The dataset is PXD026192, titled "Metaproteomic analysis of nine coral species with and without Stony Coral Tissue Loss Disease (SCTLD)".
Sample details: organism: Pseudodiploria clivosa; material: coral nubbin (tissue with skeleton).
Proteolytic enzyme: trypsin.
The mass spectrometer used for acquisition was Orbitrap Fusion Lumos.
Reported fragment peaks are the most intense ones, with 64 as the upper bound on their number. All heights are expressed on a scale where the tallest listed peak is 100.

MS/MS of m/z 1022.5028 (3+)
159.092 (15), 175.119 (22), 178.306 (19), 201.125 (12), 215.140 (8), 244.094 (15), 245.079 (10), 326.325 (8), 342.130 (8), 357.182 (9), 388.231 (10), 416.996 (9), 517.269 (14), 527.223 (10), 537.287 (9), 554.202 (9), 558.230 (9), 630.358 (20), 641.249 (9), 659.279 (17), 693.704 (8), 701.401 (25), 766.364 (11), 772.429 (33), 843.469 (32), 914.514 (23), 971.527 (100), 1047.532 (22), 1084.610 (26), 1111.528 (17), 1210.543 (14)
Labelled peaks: y1 175.119 | y4 388.231 | y5 517.269 | y6 630.358 | y7 701.401 | y8 772.429 | y9 843.469 | y10 914.514 | y11 971.527 | y12 1084.610 | b6 659.279 | b5-H2O 527.223 | internal-ED 245.079 | internal-PED 342.130 | immonium W 159.092
Potential peptides:
1) GSDWVNPEDPNVIAEN[Deamidated]ELLGAAAAIEAAAR with an M+1 precursor | 45%
2) GSDWVNPEDPN[Deamidated]VIAENELLGAAAAIEAAAR with an M+1 precursor | 45%
3) anything else | 10%